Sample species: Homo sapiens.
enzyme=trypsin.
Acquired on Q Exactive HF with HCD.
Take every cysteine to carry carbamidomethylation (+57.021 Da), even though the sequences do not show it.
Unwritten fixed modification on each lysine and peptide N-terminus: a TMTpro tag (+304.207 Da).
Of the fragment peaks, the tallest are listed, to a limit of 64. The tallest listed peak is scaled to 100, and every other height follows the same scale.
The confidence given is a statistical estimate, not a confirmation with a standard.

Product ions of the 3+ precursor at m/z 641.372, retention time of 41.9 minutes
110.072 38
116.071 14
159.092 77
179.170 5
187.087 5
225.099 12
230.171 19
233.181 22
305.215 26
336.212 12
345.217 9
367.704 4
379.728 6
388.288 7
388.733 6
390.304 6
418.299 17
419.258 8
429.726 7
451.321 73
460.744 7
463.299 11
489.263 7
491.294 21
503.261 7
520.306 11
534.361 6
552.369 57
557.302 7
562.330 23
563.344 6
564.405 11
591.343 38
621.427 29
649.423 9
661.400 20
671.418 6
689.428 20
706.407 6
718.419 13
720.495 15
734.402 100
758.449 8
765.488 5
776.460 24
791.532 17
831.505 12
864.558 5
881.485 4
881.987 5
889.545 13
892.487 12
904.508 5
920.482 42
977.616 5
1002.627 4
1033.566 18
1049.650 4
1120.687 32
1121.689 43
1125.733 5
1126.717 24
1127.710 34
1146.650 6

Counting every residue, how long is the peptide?
It contains 11 residues.

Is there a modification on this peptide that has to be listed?
Yes. Reportable: methylation on E4.

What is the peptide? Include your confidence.
NTAE(+14.02)WLLSHTK
Est. probability: 0.90

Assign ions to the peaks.
734.402 -> b4; 159.092 -> imm(W); 451.321 -> y1; 552.369 -> y2; 920.482 -> b5; 110.072 -> imm(H); 591.343 -> b3; 305.215 -> whole tag; 776.460 -> y4; 689.428 -> y3; 1033.566 -> b6; 889.545 -> y5; 892.487 -> a5; 225.099 -> int(SH); 336.212 -> y3-H2O++; 520.306 -> b2; 345.217 -> y3++; 419.258 -> b1; 758.449 -> y4-H2O; 563.344 -> a3; 379.728 -> y4-H2O++; 1146.650 -> b7; 706.407 -> a4; 534.361 -> y2-H2O; 671.418 -> y3-H2O; 388.733 -> y4++; 1002.627 -> y6

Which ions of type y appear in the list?
y1, y2, y3, y4, y5 and y6.

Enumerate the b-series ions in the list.
b1, b2, b3, b4, b5, b6 and b7.